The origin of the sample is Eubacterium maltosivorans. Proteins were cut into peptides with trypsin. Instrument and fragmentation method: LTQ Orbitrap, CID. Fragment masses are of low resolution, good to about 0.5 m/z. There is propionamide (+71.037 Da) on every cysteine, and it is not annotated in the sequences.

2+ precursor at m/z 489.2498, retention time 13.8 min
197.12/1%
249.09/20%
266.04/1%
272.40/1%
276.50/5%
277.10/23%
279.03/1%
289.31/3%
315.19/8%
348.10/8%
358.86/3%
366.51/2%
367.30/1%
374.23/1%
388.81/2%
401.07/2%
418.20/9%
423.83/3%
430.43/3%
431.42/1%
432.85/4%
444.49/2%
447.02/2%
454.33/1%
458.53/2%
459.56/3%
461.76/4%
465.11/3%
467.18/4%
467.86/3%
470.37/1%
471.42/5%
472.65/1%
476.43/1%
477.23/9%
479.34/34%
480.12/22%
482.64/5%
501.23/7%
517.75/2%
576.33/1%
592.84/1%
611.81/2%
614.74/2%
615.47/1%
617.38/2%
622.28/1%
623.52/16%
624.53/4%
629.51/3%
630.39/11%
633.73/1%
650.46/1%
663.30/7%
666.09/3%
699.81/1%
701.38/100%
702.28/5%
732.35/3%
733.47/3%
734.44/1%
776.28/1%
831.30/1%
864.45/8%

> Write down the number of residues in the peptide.
9 residues.

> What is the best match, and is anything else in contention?
IYAEADPAK - near certain

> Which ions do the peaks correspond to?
[(249.09, "a2"), (277.10, "b2"), (315.19, "y3"), (348.10, "b3"), (432.85, "y8++"), (477.23, "b4"), (501.23, "y5"), (630.39, "y6"), (663.30, "b6"), (701.38, "y7"), (702.28, "y7 isotope"), (732.35, "a7"), (864.45, "y8")]

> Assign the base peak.
m/z 701.38 is assigned as y7, that is, the last 7 residues (AEADPAK), charge 1+.